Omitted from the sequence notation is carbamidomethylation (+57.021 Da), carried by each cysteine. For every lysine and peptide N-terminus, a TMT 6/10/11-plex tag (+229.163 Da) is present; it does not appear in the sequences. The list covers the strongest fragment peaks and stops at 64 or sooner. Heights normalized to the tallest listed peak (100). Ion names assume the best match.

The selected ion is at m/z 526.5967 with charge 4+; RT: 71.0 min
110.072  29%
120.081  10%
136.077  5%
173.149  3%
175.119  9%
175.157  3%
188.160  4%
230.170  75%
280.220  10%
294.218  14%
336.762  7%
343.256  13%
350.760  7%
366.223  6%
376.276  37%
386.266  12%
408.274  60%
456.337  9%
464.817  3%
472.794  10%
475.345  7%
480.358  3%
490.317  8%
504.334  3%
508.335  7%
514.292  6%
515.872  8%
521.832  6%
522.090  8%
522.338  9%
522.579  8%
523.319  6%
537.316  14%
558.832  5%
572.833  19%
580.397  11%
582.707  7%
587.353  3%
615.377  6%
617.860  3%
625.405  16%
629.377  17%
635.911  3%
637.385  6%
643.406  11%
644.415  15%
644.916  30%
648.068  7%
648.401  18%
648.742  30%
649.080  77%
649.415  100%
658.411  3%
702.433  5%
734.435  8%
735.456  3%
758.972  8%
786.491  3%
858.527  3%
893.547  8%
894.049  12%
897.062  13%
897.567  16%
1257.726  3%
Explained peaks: 230.170 intact tag; 408.274 b3++; 376.276 y1; 644.916 y7++; 572.833 b6++; 629.377 b7++; 537.316 b5++; 294.218 b1++; 580.397 y6++; 472.794 b4++; 522.338 precursor-NH3++++; 515.872 y5++; 758.972 y9++; 522.090 precursor-H2O++++; 350.760 b2++; 702.433 y8++; 635.911 y7-H2O++; 480.358 y4++
Leading candidate: KLDEEALLKK
How sure: 99%
Lower-ranked matches: n/a
PTMs: only the fixed ones
Chemical formula: C85[13C]16H175N17[15N]4O25
Matched intensity: 38%
Cleavages seen: 8 of 9
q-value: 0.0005
Source protein: U4/U6.U5 tri-snRNP-associated protein 1 (Sart1, Q9Z315)
Location: 755-764
Taxon: Mus musculus
Measured neutral mass: 2102.358 Da

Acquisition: The sample comes from Mus musculus. FACS-sorted Lin- Sca1- Kit+ cells; RIPA lysis, methanol-chloroform precipitation, TCEP/iodoacetamide, trypsin; TMT 6-plex labelling, offline C18 reversed-phase fractionation into 10 pools; nanoLC C18, Q Exactive Plus, top-20 DDA HCD. Sample conditions: material: bone marrow myeloid progenitor cells (Lineage- Sca1- Kit+); genotypes mixed: control (Elp3 floxed) and Elp3-deficient (Elp3 floxed vav-iCre), 3 each. Protease for the digest: trypsin.